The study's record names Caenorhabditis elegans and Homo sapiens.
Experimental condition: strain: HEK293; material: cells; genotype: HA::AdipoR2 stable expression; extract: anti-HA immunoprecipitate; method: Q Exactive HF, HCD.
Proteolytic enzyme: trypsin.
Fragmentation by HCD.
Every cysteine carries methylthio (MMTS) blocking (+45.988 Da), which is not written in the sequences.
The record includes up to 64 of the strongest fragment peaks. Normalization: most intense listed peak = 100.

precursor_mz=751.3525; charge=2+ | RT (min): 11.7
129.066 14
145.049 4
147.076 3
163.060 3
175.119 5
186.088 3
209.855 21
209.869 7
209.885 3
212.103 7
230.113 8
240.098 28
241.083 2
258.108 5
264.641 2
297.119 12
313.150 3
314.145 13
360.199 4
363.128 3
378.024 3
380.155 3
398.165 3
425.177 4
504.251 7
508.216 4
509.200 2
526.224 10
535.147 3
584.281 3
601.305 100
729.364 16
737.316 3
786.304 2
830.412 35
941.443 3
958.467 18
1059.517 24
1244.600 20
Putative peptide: EQGQTQTQPGSGQR
How sure: firm, 99%
Modified residues: none | Share of listed intensity explained: 77% | Bond coverage: 9 of 13 | From protein: Cornulin (CRNN, Q9UBG3) | Neutral mass: 1500.690 Da
Explained peaks: 175.119 (y1) | 186.088 (int QG) | 230.113 (a2) | 240.098 (b2-H2O) | 241.083 (b2-NH3) | 258.108 (b2) | 297.119 (b3-H2O) | 314.145 (int QGQ) | 360.199 (y3) | 425.177 (b4-H2O) | 504.251 (y5) | 526.224 (b5-H2O) | 584.281 (y6-NH3) | 601.305 (y6) | 729.364 (y7) | 830.412 (y8) | 941.443 (y9-NH3) | 958.467 (y9) | 1059.517 (y10) | 1244.600 (y12)